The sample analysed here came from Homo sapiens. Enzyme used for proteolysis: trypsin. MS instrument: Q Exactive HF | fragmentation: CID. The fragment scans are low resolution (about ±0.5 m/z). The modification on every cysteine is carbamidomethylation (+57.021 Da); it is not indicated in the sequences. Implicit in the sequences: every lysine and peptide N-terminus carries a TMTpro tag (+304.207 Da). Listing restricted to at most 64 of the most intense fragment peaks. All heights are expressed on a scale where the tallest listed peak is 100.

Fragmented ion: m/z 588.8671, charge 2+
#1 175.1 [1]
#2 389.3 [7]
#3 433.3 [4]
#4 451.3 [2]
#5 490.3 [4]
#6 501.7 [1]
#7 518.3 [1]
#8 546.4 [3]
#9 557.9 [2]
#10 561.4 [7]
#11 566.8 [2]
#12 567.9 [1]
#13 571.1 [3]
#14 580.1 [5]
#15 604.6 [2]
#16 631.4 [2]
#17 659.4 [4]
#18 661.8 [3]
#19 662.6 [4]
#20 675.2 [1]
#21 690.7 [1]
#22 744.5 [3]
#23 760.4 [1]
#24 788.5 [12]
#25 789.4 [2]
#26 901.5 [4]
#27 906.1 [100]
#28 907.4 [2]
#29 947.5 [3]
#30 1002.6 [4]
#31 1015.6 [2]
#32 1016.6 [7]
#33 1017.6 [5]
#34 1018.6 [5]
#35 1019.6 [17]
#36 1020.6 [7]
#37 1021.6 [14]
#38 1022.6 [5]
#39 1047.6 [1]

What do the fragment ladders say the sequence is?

Given a precursor m/z of 588.8671 and a charge of 2+, the neutral mass equals 1175.720 Da.

Starting from water plus a proton (19.018), the y series reads from the C-terminus:
y1 175.1: +156.1 = R
y3 389.3: +214.2 = a mass that would fit D + V, or L/I + T
y(n) 744.5: +355.2 = a gap that this step does not resolve
Between the last y ion and the whole peptide (MH+): 432.2 = Q with the terminal +304.21

The b ions, taken from the N-terminus, build up from a proton (1.007):
b1 433.3: +432.3 = Q with the terminal +304.21
b2 546.4: +113.1 = L/I
b3 659.4: +113.0 = L/I
b4 788.5: +129.1 = E
b5 901.5: +113.0 = L/I
b6 1002.6: +101.1 = T
Delta (MH+ - H2O - last b): 156.1 = R

QLIELTR matches; calculated mass 1175.720 Da. Telling L from I takes more than these masses.

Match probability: 0.99
Assigned peaks: 175.1 -> y1, 389.3 -> y3, 433.3 -> b1, 546.4 -> b2, 580.1 -> prec-H2O²⁺, 659.4 -> b3, 744.5 -> y6, 788.5 -> b4, 789.4 -> b4 13C, 901.5 -> b5, 1002.6 -> b6